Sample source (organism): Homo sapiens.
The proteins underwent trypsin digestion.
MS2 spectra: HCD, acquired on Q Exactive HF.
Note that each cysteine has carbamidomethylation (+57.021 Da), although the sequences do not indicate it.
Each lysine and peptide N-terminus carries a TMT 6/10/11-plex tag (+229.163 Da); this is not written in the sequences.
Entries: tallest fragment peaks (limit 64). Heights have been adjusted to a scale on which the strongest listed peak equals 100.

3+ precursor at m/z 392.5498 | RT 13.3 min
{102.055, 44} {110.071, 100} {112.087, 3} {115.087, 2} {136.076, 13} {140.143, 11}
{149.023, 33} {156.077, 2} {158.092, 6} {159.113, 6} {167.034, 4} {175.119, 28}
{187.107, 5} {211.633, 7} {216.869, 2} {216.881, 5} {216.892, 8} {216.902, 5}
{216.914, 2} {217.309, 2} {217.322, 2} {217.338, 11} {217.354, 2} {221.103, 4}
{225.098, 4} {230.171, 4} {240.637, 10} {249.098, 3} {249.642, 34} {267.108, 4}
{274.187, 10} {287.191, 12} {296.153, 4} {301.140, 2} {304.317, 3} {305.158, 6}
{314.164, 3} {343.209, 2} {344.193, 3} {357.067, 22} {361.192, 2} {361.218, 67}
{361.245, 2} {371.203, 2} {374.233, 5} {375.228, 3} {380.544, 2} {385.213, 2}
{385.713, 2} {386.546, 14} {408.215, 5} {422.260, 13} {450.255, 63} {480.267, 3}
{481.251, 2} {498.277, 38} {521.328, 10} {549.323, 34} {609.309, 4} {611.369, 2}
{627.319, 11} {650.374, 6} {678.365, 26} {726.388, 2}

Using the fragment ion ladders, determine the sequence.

Charge 3+ and m/z 392.5498 put the neutral mass of the precursor at 1174.628 Da.

y series, C-terminal end first, starting from the mass of water plus a proton (19.018):
y1 175.119: +156.101 = R
y2 274.187: +99.068 = V
y3 361.218: +87.031 = S
y4 498.277: +137.059 = H
y5 627.319: +129.042 = E
y6 726.388: +99.069 = V
From the final y ion to the full peptide (MH+): 449.25 = maybe G + Y, after taking off the terminal +229.16; order not shown

In the b series, reading runs from the N-terminus and begins at a proton (1.007):
b1 287.191: +286.184 = G with the terminal +229.16
b2 450.255: +163.064 = Y
b3 549.323: +99.068 = V
b4 678.365: +129.042 = E

The matching sequence is GYVEHSVR, which has a calculated mass of 1174.630 Da.

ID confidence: almost certain, 99%
Labelled peaks: E immonium (102.055), H immonium (110.071), R-NH3 immonium (112.087), Y immonium (136.076), y1-NH3 (158.092), internal SV-CO (159.113), y1 (175.119), internal SV (187.107), internal HS (225.098), intact tag (230.171), y4-H2O(2+) (240.637), internal EH-H2O (249.098), y4(2+) (249.642), internal EH (267.108), y2 (274.187), b1 (287.191), y5-H2O(2+) (305.158), y5(2+) (314.164), y3-H2O (343.209), y3-NH3 (344.193), y3 (361.218), p-H2O(3+) (386.546), b5(2+) (408.215), a2 (422.260), b2 (450.255), y4-H2O (480.267), y4-NH3 (481.251), y4 (498.277), a3 (521.328), b3 (549.323), y5-H2O (609.309), y5 (627.319), a4 (650.374), b4 (678.365), y6 (726.388)